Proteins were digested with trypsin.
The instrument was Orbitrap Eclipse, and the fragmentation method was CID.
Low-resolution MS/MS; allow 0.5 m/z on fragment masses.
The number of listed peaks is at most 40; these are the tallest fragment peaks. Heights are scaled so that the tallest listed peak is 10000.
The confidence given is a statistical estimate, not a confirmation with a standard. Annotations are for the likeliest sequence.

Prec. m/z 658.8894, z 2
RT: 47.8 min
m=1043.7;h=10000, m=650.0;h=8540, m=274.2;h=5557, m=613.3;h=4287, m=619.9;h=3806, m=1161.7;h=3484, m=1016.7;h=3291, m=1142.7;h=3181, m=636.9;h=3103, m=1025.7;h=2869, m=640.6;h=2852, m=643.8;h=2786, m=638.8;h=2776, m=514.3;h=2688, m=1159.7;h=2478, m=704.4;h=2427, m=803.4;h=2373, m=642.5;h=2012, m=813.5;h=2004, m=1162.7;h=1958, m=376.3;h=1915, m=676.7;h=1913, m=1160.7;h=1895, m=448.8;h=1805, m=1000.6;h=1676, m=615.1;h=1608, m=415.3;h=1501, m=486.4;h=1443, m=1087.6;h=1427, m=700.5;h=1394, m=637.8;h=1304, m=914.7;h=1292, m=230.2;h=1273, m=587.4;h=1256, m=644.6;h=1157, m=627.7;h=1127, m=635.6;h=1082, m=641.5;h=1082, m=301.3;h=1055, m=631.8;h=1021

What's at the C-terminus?
R = arginine.

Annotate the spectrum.
274.2 [y2 +VR], 704.4 [y6], 803.4 [y7 +V], 1016.7 [y9 +NV], 301.3 [b1 +(+229.16)-A], 415.3 [b2 +N], 514.3 [b3 +V], 613.3 [b4 +V], 700.5 [b5 +S], 813.5 [b6 +L], 914.7 [b7 +T], 1043.7 [b8 +E], 1142.7 [b9 +V], 1025.7 [b8-H2O], 486.4 [a3], 650.0 [p-H2O++]

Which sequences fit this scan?
(+229.16)-ANVVSLTEVR (confidence 99%)

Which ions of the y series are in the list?
y2, y6, y7 and y9.

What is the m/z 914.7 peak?
That's b7 at m/z 914.7, in other words the first 7 residues (ANVVSLT), charge 1+.

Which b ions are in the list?
b1, b2, b3, b4, b5, b6, b7, b8 and b9.